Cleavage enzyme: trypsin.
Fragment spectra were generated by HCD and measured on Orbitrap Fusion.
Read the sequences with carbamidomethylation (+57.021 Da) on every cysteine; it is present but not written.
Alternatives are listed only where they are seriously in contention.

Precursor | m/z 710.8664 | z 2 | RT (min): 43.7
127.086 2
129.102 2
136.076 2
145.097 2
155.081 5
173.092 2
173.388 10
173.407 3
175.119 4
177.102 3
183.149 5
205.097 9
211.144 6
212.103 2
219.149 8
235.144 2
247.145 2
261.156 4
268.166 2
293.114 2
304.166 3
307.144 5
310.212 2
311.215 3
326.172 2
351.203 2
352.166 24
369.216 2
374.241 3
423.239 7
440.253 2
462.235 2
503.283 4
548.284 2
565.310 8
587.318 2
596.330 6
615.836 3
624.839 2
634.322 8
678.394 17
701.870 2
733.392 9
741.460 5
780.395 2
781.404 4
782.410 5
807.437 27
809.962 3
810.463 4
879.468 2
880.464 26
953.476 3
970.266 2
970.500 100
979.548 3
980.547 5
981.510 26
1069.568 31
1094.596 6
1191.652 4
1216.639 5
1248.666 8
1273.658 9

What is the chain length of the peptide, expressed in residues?
A total of 11 residues.

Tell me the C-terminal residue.
Arginine, R.

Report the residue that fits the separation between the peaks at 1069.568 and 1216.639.
A residue mass of 147.068, that of phenylalanine (F), matches the observed gap of 147.071.

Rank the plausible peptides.
FGFVYEINYLR [99%]

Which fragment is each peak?
mz,ion
175.119,y1
565.310,y4
678.394,y5
807.437,y6
970.500,y7
1069.568,y8
1216.639,y9
1273.658,y10
205.097,b2
352.166,b3
548.284,y4-NH3
953.476,y7-NH3
177.102,a2
219.149,FV-CO internal
247.145,FV internal
293.114,YE internal
304.166,GFV internal
136.076,Imm-Y

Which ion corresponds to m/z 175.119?
At m/z 175.119: y1, corresponding to the last residue (R), charge 1+.